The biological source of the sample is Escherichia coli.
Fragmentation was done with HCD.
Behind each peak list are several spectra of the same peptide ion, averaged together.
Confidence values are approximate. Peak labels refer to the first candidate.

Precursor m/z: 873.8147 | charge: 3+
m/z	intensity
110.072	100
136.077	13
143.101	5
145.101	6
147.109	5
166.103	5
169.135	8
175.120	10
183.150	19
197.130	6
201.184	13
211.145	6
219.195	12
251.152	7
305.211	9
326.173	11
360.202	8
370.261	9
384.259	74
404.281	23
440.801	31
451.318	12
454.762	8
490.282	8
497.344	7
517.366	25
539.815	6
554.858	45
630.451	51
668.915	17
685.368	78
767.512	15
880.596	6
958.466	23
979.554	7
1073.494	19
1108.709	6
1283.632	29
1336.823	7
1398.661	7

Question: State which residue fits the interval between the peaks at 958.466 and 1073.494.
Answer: The residue mass of aspartate (D) is 115.027, which matches the gap of 115.028.

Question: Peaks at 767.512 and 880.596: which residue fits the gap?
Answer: For a gap of 113.084, the match is leucine or isoleucine (L/I), with residue mass 113.084.

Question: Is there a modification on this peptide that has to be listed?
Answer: The answer is yes: an iTRAQ 8-plex tag on the N-terminus.

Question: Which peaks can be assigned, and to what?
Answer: {"y1 +R": 175.120, "y3 +NA": 360.202, "y6 +PVE": 685.368, "y9 +GTD": 958.466, "y10 +D": 1073.494, "y12 +PI": 1283.632, "y13 +D": 1398.661, "b1 +[+304.2054]-V": 404.281, "b2 +L": 517.366, "b3 +L": 630.451, "b4 +H": 767.512, "b4++": 384.259, "b5 +L": 880.596, "b5++": 440.801, "b6++ +I": 497.344, "b7 +D": 1108.709, "b7++": 554.858, "b9 +ID": 1336.823, "b9++": 668.915, "internal PV-CO": 169.135, "internal PI-CO": 183.150, "internal PV": 197.130, "internal PI": 211.145, "internal LH": 251.152, "internal IDP": 326.173, "imm. H": 110.072, "cleaved tag": 305.211}

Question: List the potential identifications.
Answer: [+304.2054]-VLLHLIDIDPIDGTDPVENAR
Conf.: 99%

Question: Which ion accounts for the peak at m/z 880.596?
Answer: m/z 880.596 is assigned as b5, that is, the first 5 residues (VLLHL), charge 1+.